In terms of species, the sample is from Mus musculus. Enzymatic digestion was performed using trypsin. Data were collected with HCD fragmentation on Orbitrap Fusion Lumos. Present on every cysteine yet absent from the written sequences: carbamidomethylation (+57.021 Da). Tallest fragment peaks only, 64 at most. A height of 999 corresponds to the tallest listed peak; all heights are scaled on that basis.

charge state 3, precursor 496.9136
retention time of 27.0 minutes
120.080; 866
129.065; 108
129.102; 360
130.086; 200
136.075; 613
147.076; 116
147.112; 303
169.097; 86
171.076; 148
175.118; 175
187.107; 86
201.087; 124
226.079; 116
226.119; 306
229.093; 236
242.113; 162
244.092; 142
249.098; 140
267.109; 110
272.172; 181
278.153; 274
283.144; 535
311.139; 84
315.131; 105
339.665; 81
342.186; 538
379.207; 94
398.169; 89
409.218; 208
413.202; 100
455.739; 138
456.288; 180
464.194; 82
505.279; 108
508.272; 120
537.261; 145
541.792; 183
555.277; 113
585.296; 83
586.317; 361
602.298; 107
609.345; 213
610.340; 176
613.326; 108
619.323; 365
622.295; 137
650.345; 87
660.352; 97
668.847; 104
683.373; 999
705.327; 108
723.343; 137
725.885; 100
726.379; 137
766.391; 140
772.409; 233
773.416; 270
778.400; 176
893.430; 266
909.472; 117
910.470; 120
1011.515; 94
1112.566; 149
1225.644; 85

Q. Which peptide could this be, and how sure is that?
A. LQHENTFNNIMK, 99%

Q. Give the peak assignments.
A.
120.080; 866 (imm. F)
129.065; 108 (none)
129.102; 360 (y1-H2O)
130.086; 200 (y1-NH3)
136.075; 613 (none)
147.076; 116 (none)
147.112; 303 (y1)
169.097; 86 (none)
171.076; 148 (none)
175.118; 175 (none)
187.107; 86 (none)
201.087; 124 (none)
226.079; 116 (none)
226.119; 306 (none)
229.093; 236 (none)
242.113; 162 (none)
244.092; 142 (none)
249.098; 140 (none)
267.109; 110 (none)
272.172; 181 (none)
278.153; 274 (y2)
283.144; 535 (none)
311.139; 84 (none)
315.131; 105 (none)
339.665; 81 (none)
342.186; 538 (none)
379.207; 94 (b3)
398.169; 89 (none)
409.218; 208 (none)
413.202; 100 (none)
455.739; 138 (none)
456.288; 180 (none)
464.194; 82 (none)
505.279; 108 (y4)
508.272; 120 (none)
537.261; 145 (none)
541.792; 183 (none)
555.277; 113 (none)
585.296; 83 (none)
586.317; 361 (none)
602.298; 107 (y5-NH3)
609.345; 213 (none)
610.340; 176 (none)
613.326; 108 (none)
619.323; 365 (y5)
622.295; 137 (b5)
650.345; 87 (none)
660.352; 97 (none)
668.847; 104 (none)
683.373; 999 (none)
705.327; 108 (b6-H2O)
723.343; 137 (b6)
725.885; 100 (none)
726.379; 137 (none)
766.391; 140 (y6)
772.409; 233 (none)
773.416; 270 (none)
778.400; 176 (none)
893.430; 266 (none)
909.472; 117 (none)
910.470; 120 (none)
1011.515; 94 (none)
1112.566; 149 (none)
1225.644; 85 (none)